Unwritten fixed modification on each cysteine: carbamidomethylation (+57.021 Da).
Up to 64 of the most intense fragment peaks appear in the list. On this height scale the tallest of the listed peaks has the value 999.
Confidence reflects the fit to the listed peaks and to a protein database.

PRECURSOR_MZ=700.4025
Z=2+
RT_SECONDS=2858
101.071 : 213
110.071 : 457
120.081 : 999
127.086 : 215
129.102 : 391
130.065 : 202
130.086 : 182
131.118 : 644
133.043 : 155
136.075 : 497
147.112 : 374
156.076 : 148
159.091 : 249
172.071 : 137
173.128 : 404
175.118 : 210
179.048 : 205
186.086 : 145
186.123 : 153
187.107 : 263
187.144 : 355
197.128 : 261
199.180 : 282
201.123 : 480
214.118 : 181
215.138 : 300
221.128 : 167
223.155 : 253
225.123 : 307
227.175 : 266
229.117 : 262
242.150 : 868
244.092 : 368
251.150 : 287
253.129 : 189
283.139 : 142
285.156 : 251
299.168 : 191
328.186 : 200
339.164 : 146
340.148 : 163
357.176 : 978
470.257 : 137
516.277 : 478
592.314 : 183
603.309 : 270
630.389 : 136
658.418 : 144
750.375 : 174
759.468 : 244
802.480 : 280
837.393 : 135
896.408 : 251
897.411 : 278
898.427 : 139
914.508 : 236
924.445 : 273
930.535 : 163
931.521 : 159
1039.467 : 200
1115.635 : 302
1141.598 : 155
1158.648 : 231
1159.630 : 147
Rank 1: LQDLQTALQK(+43.01)AK
Probability correct: 0.85
Also possible: none
PTMs: carbamylation on K10
Molecular formula: C60H106N18O20
Precursor mass error: +5.3 ppm
Explained intensity: 28%
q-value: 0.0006
Precursor neutral mass: 1398.790 Da
Assignments: 101.071 immonium Q | 129.102 y1-H2O | 130.086 y1-NH3 | 147.112 y1 | 201.123 y2-NH3 | 225.123 b2-NH3 | 242.150 b2 | 339.164 b3-H2O | 340.148 b3-NH3 | 357.176 b3 | 470.257 b4 | 630.389 y5 | 802.480 y7 | 930.535 y8 | 1158.648 y10

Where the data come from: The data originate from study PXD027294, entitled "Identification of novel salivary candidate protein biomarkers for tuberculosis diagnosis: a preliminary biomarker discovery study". Derived from Homo sapiens. The sample: material: saliva. Digest: trypsin. Mass spectrometer: Q Exactive. Fragmentation method: HCD.